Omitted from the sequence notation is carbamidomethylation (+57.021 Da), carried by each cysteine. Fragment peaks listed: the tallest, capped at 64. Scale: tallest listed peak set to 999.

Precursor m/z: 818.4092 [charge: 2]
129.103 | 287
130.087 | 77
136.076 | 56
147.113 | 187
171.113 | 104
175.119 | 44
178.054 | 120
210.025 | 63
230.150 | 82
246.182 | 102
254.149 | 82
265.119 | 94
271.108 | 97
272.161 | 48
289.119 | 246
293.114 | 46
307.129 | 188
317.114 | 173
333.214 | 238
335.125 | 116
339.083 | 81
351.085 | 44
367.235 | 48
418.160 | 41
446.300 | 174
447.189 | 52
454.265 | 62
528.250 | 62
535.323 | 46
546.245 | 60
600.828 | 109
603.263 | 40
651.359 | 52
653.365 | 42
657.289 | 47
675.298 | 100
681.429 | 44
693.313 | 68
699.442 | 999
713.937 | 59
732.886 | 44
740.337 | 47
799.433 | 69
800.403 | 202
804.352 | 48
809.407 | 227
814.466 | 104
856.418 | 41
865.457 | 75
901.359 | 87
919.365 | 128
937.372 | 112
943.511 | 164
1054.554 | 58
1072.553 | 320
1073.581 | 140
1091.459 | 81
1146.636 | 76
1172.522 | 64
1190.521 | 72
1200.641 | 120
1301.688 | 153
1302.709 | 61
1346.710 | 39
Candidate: (+42.01)-EYTKEEDPGVLSVK (70%)
Observed mass: 1634.804 Da
Peaks accounted for: y(7) (699.44), y(10) (1072.55), y(1)-H2O (129.10), y(3) (333.21), parent-H2O^2+ (809.41), a(2) (307.13), y(1) (147.11), y(4) (446.30), b(2)-H2O (317.11), y(9) (943.51), y(12) (1301.69), b(7)-H2O (919.37), y(11) (1200.64), b(2) (335.13), b(7) (937.37), y(11)^2+ (600.83), y(8) (814.47), y(2) (246.18), b(5)-H2O (675.30), internal-YT (265.12), internal-TK (230.15), internal-PGV (254.15), b(9) (1091.46), y(1)-NH3 (130.09), b(10) (1190.52), b(5) (693.31), b(10)-H2O (1172.52), internal-PGVLS (454.27), y(10)-H2O (1054.55), Imm-Y (136.08), y(12)^2+ (651.36), internal-PGVL (367.24), b(6)-H2O (804.35), y(7)-H2O (681.43), y(13)^2+ (732.89), b(3)-H2O (418.16)

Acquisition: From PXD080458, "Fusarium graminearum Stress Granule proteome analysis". The sample derives from Fusarium graminearum. Conditions of this sample: extract: stress granule-enriched fraction. Cleavage enzyme: trypsin. Note that the instrument was Q Exactive.